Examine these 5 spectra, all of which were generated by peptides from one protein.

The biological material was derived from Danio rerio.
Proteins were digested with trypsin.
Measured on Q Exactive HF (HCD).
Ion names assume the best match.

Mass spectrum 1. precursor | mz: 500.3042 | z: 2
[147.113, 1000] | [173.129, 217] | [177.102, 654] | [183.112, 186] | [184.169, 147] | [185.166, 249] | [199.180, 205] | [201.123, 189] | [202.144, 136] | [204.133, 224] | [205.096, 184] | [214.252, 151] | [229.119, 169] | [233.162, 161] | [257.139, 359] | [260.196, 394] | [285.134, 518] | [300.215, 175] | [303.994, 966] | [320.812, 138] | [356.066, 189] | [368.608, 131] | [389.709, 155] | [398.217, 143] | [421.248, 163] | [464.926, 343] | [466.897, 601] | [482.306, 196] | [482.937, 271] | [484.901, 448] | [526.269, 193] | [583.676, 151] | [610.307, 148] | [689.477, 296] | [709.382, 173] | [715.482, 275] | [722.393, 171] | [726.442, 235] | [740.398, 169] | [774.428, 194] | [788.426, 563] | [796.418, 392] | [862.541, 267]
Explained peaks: y_1+ at 147.113, y_2+ at 260.196, y_6+ at 715.482, y_7+ at 862.541, b_2+ at 285.134, b_3+ at 398.217, b_4+ at 526.269, b_6+ at 740.398, b_5-NH3+ at 610.307, b_6-H2O+ at 722.393, a_2+ at 257.139
Peptide: HFIQTLLK
Confidence in the match: confident, 99%

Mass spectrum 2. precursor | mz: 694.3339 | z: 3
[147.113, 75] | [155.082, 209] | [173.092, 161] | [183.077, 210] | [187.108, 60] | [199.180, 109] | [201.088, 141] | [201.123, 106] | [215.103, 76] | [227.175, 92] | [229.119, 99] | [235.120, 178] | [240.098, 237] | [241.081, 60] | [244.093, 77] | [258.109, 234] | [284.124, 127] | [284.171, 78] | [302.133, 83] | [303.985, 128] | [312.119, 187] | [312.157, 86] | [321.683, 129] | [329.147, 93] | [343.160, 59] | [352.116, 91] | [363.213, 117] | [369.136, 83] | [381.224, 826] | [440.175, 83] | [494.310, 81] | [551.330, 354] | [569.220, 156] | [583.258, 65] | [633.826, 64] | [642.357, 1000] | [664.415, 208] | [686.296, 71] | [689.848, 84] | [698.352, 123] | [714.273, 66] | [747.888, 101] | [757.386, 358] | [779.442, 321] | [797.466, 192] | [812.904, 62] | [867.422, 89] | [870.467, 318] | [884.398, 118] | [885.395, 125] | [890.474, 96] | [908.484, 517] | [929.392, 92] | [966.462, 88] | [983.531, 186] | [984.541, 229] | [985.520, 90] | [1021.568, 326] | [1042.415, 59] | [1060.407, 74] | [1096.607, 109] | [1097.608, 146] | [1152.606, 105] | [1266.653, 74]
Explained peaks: y_1+ at 147.113, y_2+ at 284.171, y_3+ at 381.224, y_4+ at 494.310, y_5+ at 551.330, y_6+ at 664.415, y_7+ at 779.442, y_8+ at 908.484, y_9+ at 1021.568, y_10+ at 1152.606, y_11+ at 1266.653, y_11++ at 633.826, y_12++ at 698.352, y_13++ at 747.888, b_2+ at 201.088, b_6+ at 686.296, b_8+ at 929.392, y_3-H2O+ at 363.213, y_8-H2O+ at 890.474, y_15-H2O++ at 867.422, b_2-H2O+ at 183.077, b_3-H2O+ at 312.119, b_4-H2O+ at 440.175, b_5-H2O+ at 569.220, b_9-H2O+ at 1042.415, a_2+ at 173.092, a_3+ at 302.133, internal-EV-CO at 201.123, internal-EV at 229.119, internal-PH at 235.120, internal-EQ-H2O at 240.098, internal-EN at 244.093, internal-EQ at 258.109, internal-AEQ at 329.147, internal-VEN at 343.160
Peptide: EAEQEVENMLEDLGLPHK
Confidence in the match: confident, 99%

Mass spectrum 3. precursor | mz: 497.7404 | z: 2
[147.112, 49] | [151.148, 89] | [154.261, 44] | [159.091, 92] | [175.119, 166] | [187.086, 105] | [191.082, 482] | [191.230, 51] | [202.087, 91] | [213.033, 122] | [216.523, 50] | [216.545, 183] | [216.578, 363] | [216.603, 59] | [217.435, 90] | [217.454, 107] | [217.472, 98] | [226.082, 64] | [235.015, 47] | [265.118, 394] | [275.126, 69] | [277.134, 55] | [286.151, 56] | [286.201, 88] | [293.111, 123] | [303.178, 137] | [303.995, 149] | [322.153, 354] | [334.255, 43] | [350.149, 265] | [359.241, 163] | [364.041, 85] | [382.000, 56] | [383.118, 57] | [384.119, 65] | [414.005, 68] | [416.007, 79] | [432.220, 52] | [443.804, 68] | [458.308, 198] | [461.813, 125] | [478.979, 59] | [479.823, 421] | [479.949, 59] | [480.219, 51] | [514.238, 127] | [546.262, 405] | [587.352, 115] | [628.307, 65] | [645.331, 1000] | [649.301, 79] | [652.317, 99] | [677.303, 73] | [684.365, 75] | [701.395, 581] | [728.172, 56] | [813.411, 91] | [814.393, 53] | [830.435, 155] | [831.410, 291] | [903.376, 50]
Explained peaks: y_1+ at 175.119, y_2+ at 303.178, y_3+ at 432.220, y_4+ at 546.262, y_5+ at 645.331, y_6+ at 831.410, b_2+ at 350.149, y_2-NH3+ at 286.151, y_4-NH3++ at 265.118, y_5-NH3+ at 628.307, a_2+ at 322.153, imm W at 159.091
Peptide: YWVNEQR
Confidence in the match: confident, 99%

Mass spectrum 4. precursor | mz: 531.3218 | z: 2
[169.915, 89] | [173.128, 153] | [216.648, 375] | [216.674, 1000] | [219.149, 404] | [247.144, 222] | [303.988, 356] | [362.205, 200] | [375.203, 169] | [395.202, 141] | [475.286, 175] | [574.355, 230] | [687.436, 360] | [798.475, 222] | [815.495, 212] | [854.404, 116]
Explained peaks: y_3+ at 362.205, y_4+ at 475.286, y_5+ at 574.355, y_6+ at 687.436, y_7+ at 815.495, b_2+ at 247.144, b_3+ at 375.203, y_7-NH3+ at 798.475, a_2+ at 219.149
Peptide: VFQLVLTNK
Confidence in the match: confident, 99%

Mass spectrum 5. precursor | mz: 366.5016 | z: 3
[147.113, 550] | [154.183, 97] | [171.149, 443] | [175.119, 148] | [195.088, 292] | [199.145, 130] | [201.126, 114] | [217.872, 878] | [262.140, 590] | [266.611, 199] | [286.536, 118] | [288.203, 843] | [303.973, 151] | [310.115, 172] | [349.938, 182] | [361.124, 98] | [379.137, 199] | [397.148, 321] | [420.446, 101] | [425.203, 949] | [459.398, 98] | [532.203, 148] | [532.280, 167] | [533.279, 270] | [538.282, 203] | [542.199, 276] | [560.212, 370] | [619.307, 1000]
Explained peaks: y_1+ at 147.113, y_2+ at 262.140, y_3+ at 425.203, b_2+ at 195.088, b_3+ at 310.115, b_4+ at 397.148, b_5+ at 560.212, b_4-H2O+ at 379.137, b_5-H2O+ at 542.199
Peptide: GHDSYIYDK
Confidence in the match: confident, 99%

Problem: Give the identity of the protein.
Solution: P-type phospholipid transporter (abca4b, F1R045).